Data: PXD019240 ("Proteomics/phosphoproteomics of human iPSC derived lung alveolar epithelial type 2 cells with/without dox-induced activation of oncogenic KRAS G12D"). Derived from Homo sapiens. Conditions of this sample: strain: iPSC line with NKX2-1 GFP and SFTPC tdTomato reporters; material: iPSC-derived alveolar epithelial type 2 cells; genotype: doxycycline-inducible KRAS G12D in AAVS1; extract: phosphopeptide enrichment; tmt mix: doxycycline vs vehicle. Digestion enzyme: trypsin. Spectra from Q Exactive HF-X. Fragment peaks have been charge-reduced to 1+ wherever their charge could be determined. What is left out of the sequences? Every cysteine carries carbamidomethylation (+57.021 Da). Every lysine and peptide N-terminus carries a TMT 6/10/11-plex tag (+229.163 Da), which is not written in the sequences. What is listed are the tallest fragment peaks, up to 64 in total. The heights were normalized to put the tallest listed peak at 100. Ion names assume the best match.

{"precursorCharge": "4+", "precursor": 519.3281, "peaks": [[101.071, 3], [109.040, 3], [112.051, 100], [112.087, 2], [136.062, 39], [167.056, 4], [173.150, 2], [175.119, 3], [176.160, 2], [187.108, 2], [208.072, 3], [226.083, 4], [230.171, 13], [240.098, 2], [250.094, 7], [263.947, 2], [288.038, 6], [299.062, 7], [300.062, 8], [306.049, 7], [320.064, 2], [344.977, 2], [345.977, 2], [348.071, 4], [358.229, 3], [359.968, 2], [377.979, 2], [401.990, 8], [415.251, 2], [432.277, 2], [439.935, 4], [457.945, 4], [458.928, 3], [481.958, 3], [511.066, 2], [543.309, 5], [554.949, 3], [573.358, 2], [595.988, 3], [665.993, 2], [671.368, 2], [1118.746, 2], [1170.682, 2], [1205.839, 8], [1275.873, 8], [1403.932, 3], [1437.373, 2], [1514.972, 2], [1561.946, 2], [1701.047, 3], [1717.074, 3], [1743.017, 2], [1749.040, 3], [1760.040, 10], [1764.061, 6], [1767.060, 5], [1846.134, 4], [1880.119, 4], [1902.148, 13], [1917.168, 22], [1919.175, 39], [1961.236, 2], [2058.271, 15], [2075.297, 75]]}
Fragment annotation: 1275.873 y6, 1403.932 y7, 1717.074 y10, 358.229 b1, 415.251 b2, 543.309 b3, 671.368 b4, 1514.972 y8-NH3, 101.071 imm. Q, 230.171 cleaved tag
Interpretation: QGQQQAGGKKK - good
Modifications: only the fixed ones
Elemental formula: C79[13C]16H164N22[15N]4O24
Cleavages seen: 5 of 10
Protein match: Heterogeneous nuclear ribonucleoprotein U (HNRNPU, Q00839)
Position in protein: 205-215
Taxon: Homo sapiens
Measured neutral mass: 2073.283 Da